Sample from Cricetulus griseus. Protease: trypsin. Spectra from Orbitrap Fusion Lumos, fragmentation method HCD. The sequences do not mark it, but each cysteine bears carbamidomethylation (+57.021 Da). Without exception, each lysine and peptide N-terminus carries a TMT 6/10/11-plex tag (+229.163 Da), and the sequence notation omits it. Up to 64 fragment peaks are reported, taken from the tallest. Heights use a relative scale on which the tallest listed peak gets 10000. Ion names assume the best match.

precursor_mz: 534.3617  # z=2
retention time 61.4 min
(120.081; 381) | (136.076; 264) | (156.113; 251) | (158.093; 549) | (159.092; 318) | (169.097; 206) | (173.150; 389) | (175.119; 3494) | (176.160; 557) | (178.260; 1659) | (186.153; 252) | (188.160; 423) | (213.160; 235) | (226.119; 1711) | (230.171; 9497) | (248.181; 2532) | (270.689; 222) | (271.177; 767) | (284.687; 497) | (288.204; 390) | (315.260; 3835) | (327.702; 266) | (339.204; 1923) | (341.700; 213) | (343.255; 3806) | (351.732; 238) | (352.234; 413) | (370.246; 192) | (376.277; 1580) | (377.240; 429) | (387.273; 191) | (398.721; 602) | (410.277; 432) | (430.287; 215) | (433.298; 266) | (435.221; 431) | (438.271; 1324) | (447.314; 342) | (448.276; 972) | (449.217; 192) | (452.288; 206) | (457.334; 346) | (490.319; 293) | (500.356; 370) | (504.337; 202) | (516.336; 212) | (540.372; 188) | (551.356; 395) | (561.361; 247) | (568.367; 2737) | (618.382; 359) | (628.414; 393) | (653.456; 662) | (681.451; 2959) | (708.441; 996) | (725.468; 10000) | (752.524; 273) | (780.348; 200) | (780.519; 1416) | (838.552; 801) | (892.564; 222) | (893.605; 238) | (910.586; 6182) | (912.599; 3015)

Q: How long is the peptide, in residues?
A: 7 residues long.

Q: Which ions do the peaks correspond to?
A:
158.09 y1-NH3
175.12 y1
213.16 int LV
226.12 int PQ
230.17 whole tag
271.18 y2-NH3
288.20 y2
315.26 a1
339.20 int PQL
343.26 b1
370.25 y3-NH3
387.27 y3
438.27 int PQLV
500.36 y4
540.37 a3
551.36 int PQLVL
568.37 b3
628.41 y5
653.46 a4
681.45 b4
708.44 y6-NH3
725.47 y6
752.52 a5
780.52 b5
893.61 b6

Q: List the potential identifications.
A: IPQLVLR
Assignment confidence: secure, 99%

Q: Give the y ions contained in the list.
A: y1, y2, y3, y4, y5 and y6.